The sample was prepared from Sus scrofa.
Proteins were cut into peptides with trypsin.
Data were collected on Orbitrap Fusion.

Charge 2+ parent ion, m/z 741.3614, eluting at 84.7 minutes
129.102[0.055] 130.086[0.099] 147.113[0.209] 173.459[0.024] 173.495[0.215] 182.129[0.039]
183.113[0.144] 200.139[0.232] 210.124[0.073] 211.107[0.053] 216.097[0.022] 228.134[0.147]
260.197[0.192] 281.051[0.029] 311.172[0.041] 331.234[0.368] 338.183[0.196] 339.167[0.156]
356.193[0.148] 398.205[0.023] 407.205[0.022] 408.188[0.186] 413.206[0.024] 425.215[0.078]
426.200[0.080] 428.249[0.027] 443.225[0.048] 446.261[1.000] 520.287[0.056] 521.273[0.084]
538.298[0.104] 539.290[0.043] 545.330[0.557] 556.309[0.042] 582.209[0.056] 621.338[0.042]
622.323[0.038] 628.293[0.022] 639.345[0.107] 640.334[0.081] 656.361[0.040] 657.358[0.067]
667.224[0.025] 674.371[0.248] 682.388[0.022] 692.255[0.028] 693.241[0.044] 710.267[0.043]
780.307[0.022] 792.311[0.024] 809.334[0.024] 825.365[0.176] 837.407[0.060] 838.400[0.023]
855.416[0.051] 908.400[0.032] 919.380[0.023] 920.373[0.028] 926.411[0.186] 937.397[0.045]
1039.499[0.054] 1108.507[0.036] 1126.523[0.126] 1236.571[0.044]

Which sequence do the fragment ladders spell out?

For precursor m/z 741.3614 and charge 2+: neutral mass 1480.708 Da.

y-ion ladder, read starting at the C-terminus, from H2O plus a proton (19.018):
y1 147.113: +128.095 = K
y2 260.197: +113.084 = L/I
y3 331.234: +71.037 = A
y4 446.261: +115.027 = D
y5 545.330: +99.069 = V
y6 674.371: +129.041 = E
y7 825.365: +150.994 = C(+47.98)
y8 926.411: +101.046 = T
y9 1039.499: +113.088 = L/I
y10 1126.523: +87.024 = S
Going from the last y ion to the whole peptide (MH+): 355.19 = a gap (residues unknown)

The b series goes from the N-terminus, and its starting value is a proton (1.007):
b2 228.134: +227.127 = a gap, perhaps A + R, or L/I + N, or Q + V
b3 356.193: +128.059 = Q
b4 443.225: +87.032 = S
b5 556.309: +113.084 = L/I
b6 657.358: +101.049 = T
b? 937.397: +280.039 = a gap (residues unknown)

Putting the steps together: <gap 227.127>QSLTC(+47.98)EVDALK. This is not a full sequence. L stands for leucine or isoleucine, which have the same mass.

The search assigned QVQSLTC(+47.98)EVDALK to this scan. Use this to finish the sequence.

- QV: calculated 227.127, observed 227.127
Its calculated mass is 1480.708 Da, and the precursor gives 1480.708.

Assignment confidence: 0.90
Ions assigned: 129.10 y1-18 | 130.09 y1-17 | 147.11 y1 | 200.14 a2 | 210.12 b2-18 | 211.11 b2-17 | 216.10 internal-QS | 228.13 b2 | 260.20 y2 | 331.23 y3 | 338.18 b3-18 | 339.17 b3-17 | 356.19 b3 | 425.22 b4-18 | 426.20 b4-17 | 428.25 y4-18 | 443.23 b4 | 446.26 y4 | 538.30 b5-18 | 545.33 y5 | 556.31 b5 | 639.35 b6-18 | 640.33 b6-17 | 656.36 y6-18 | 657.36 b6 | 674.37 y6 | 825.37 y7 | 908.40 y8-18 | 919.38 b8-18 | 920.37 b8-17 | 926.41 y8 | 937.40 b8 | 1039.50 y9 | 1126.52 y10 | 1236.57 y11-18